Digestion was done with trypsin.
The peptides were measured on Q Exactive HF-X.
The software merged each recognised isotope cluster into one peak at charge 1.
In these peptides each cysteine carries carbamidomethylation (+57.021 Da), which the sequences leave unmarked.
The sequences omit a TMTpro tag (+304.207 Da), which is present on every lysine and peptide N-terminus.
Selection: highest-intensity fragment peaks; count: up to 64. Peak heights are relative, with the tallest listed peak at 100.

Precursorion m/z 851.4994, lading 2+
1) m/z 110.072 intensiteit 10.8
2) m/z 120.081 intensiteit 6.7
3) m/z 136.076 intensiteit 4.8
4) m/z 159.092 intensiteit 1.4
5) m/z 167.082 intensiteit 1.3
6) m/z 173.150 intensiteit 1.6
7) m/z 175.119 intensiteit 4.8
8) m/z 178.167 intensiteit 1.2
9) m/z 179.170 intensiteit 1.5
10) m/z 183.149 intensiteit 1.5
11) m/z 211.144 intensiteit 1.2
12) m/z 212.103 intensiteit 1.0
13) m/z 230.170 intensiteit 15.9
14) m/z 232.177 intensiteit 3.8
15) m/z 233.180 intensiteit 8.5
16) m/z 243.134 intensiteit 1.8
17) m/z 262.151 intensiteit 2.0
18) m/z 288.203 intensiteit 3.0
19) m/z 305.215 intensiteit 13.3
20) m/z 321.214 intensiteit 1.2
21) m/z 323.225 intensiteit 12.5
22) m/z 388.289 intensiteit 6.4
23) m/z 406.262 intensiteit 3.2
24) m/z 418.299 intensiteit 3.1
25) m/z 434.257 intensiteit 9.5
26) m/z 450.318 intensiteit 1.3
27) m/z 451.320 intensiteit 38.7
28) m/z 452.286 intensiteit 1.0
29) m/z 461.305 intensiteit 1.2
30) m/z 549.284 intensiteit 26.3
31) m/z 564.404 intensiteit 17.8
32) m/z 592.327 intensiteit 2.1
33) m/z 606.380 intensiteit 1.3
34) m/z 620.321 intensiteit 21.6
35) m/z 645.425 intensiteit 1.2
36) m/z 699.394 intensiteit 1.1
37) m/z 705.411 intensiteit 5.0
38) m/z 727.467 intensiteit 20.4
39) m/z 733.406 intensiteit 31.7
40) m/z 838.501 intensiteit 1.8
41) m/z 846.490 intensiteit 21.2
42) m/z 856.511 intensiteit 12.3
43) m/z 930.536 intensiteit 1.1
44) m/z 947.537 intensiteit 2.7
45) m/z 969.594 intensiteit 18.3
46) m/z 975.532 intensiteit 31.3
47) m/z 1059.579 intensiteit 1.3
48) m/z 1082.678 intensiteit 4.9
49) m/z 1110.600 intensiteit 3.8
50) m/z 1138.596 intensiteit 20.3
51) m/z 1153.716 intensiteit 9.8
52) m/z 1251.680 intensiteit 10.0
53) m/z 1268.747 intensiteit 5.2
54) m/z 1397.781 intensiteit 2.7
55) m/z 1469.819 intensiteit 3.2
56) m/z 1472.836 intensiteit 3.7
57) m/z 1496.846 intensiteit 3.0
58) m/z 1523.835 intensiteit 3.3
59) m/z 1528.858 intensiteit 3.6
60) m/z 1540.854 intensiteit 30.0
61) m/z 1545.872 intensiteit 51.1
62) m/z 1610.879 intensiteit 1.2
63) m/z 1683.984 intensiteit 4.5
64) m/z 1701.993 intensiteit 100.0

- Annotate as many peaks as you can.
  451.320 is y1 +K; 564.404 is y2 +L; 727.467 is y3 +Y; 856.511 is y4 +E; 969.594 is y5 +L; 1082.678 is y6 +I; 1153.716 is y7 +A; 1268.747 is y8 +D; 434.257 is b1 +E; 549.284 is b2 +D; 620.321 is b3 +A; 733.406 is b4 +I; 846.490 is b5 +L; 975.532 is b6 +E; 1138.596 is b7 +Y; 1251.680 is b8 +L; 838.501 is y4-H2O; 406.262 is a1; 592.327 is a3; 705.411 is a4; 947.537 is a6; 1110.600 is a7; 1701.993 is precursor; 243.134 is LE internal; 136.076 is imm(Y); 305.215 is tag ion

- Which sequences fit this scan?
  EDAILEYLK, probability 99%

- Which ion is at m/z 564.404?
  Ion y2 is the peak at m/z 564.404: the last 2 residues (LK), charge 1+.

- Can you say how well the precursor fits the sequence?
  We calculate m/z 851.4996, so the error is -0.2 ppm.

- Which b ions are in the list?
  b1, b2, b3, b4, b5, b6, b7 and b8.

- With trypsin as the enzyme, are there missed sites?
  No.